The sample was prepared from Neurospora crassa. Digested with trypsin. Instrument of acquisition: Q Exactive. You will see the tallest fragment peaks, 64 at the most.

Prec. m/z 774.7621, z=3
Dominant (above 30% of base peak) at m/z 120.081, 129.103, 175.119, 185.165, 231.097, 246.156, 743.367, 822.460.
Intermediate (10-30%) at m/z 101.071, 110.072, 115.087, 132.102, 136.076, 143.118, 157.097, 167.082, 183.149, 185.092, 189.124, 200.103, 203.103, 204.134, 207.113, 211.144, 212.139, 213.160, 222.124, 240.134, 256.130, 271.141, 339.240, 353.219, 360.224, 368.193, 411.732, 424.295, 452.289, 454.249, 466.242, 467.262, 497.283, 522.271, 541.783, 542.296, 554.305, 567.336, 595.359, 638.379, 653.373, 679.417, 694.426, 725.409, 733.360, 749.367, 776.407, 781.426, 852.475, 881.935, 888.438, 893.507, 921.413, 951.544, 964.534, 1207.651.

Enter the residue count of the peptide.
It contains 26 residues.

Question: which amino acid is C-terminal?
Residue: lysine (K).

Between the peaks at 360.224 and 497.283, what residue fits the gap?
The residue mass of histidine (H) is 137.059, which matches the gap of 137.059.

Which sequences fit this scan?
IVT[Phospho]GVAGVPLKGGAAVAGAVGHGVGK
Certainty: high
Close rivals: none

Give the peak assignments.
ion	m/z
y1-H2O	129.103
a2	185.165
y9	781.426
y10	852.475
int(GAA)	200.103
b4-H3PO4	353.219
int(PLK)	339.240
b8-H3PO4	679.417
y6	554.305
b2	213.160
imm. H	110.072
y15	1207.651
y4	360.224
b5-H3PO4	452.289
y11	951.544
y5	497.283
y2	204.134
y7	653.373

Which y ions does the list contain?
y2, y4, y5, y6, y7, y9, y10, y11 and y15.

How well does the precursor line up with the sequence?
Referenced to the computed m/z of 774.7613, the error is +1.0 ppm.

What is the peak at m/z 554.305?
m/z 554.305 represents y6, namely the last 6 residues (GHGVGK), charge 1+.

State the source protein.
Transmembrane protein (NCU03263, Q7SEG5), residues 1234 to 1259.